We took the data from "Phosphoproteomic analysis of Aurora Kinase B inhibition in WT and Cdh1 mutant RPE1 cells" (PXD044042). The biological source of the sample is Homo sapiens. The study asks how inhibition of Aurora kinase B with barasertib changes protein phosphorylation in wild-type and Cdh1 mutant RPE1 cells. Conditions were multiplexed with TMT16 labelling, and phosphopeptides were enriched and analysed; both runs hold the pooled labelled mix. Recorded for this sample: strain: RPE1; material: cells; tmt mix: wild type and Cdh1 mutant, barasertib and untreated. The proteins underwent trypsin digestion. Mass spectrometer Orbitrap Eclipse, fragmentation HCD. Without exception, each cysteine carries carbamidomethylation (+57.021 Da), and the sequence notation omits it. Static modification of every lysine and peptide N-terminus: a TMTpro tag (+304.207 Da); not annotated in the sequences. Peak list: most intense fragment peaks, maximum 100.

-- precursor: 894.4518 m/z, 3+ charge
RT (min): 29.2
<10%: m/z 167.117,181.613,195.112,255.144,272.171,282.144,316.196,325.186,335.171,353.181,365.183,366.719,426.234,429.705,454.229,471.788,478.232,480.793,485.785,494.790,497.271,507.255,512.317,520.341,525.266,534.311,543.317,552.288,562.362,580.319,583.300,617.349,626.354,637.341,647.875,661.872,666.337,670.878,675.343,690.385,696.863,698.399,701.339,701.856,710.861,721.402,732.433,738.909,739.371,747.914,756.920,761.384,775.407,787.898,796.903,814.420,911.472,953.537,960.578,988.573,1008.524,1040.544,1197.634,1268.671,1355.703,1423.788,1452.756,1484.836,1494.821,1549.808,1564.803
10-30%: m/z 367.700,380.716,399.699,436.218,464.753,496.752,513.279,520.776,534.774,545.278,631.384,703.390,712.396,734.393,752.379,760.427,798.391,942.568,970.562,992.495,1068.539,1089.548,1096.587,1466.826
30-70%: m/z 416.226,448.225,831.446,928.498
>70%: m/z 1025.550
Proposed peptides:
1. TRS[+79.9663]EPLPPSATAPPPPGPM[+15.9949]QPR: 98%
Monoisotopic mass: 2680.3369 Da
Error: -1.2 ppm
Explained intensity: 76%
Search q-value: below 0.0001
Organism: Homo sapiens
Peak labels: 272.171: y2; 701.339: y6; 798.391: y7; 399.699: y7^2; 448.225: y8^2; 992.495: y9; 496.752: y9^2; 1089.548: y10; 545.278: y10^2; 562.362: b2; 365.183: b3^2; 429.705: b4^2; 478.232: b5^2; 1068.539: b6; 534.774: b6^2; 583.300: b7^2; 675.343: b9^2; 710.861: b10^2; 761.384: b11^2; 796.903: b12^2; 255.144: y2-NH3; 580.319: y5-CH4SO; 637.341: y6-CH4SO; 734.393: y7-CH4SO; 367.700: y7-CH4SO^2; 831.446: y8-CH4SO; 416.226: y8-CH4SO^2; 928.498: y9-CH4SO; 464.753: y9-CH4SO^2; 1025.550: y10-CH4SO; 513.279: y10-CH4SO^2; 1096.587: y11-CH4SO; 1197.634: y12-CH4SO; 1268.671: y13-CH4SO; 1355.703: y14-CH4SO; 1452.756: y15-CH4SO; 1549.808: y16-CH4SO; 631.384: b3-H3PO4; 316.196: b3-H3PO4^2; 760.427: b4-H3PO4; 380.716: b4-H3PO4^2; 970.562: b6-H3PO4; 485.785: b6-H3PO4^2; 534.311: b7-H3PO4^2; 626.354: b9-H3PO4^2; 666.337: b9-H2O^2; 661.872: b10-H3PO4^2; 701.856: b10-H2O^2; 1423.788: b11-H3PO4; 712.396: b11-H3PO4^2; 752.379: b11-H2O^2; 1494.821: b12-H3PO4; 747.914: b12-H3PO4^2; 787.898: b12-H2O^2; 1040.544: a6; 282.144: internal PPS; 353.181: internal PPSA; 454.229: internal PPSAT; 525.266: internal PPSATA